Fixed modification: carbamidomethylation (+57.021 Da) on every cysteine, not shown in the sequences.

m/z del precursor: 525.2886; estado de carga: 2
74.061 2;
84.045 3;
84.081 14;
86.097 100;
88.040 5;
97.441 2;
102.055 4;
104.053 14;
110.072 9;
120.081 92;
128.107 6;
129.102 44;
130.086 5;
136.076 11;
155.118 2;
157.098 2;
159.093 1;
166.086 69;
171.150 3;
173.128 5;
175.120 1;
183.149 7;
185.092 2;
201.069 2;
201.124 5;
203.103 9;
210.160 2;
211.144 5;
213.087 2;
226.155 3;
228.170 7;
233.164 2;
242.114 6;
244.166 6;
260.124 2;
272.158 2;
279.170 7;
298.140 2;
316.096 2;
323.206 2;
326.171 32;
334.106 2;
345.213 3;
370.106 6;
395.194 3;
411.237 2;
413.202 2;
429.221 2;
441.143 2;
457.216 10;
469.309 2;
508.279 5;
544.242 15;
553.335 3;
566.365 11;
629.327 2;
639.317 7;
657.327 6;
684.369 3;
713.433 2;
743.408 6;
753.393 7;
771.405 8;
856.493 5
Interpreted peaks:
86.097: imm L/I
120.081: imm F
166.086: y1
326.171: int(PLD)
544.242: int(PLDMS)
84.081: imm K-NH3
104.053: imm M
771.405: b7
279.170: y2
753.393: b7-H2O
228.170: b2
743.408: a7
657.327: int(PLDMSL)
88.040: imm D
173.128: int(SL-CO)
211.144: b2-NH3
201.124: int(SL)
553.335: b5
684.369: b6
316.096: int(DMS-H2O)
210.160: b2-H2O
334.106: int(DMS)
Proposed peptides:
1) KVPLDMSLF (very high, 98%)
Modifications: none; Theoretical neutral mass: 1048.5627 Da; Precursor error: -0.1 ppm; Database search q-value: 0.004; From protein: Unconventional myosin-Va (Myo5a, Q99104); Measured neutral mass: 1048.563 Da; Peptide ends: one end was not made by the enzyme

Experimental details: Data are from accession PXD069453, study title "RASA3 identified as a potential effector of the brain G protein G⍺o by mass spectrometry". The sample was taken from Mus musculus. Sample details: material: whole brain lysate immunoprecipitate; treatment: control IgG IP; extract: gel plug in-gel tryptic digest. Proteins were subjected to digestion with trypsin. Spectra from Q Exactive Plus.